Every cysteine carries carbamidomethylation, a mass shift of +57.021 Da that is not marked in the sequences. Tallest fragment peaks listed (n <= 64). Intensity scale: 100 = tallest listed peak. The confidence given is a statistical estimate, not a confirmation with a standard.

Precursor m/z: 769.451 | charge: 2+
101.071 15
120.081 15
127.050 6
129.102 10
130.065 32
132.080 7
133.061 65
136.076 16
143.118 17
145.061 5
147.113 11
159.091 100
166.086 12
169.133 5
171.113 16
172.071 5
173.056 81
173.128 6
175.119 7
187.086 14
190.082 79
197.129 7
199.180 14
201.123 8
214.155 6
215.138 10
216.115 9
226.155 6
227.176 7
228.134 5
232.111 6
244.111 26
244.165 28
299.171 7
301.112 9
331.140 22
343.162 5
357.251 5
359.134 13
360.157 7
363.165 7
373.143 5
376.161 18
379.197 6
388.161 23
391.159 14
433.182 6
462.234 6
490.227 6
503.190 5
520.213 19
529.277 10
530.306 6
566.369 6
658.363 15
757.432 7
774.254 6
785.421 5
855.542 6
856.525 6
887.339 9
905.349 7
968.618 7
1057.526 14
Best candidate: AVQGDVLTAVQVIPK
Estimated confidence: 0.90
Other possibilities: none in contention
Modifications: none | Monoisotopic mass: 1536.8875 Da | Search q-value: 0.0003
Annotation:
101.07: immonium Q
129.10: y1-H2O
143.12: a2
147.11: y1
171.11: b2
226.16: y2-H2O
244.17: y2
299.17: b3
357.25: y3
968.62: y9

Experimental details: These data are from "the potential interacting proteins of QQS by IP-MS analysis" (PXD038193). The material is from Arabidopsis thaliana. Recorded for this sample: material: anthers; time: flower stage 12-15; genotype: QQS overexpression (35S:QQS-Flag); extract: anti-FLAG immunoprecipitation. The proteins had been digested by trypsin. Acquired on LTQ with HCD.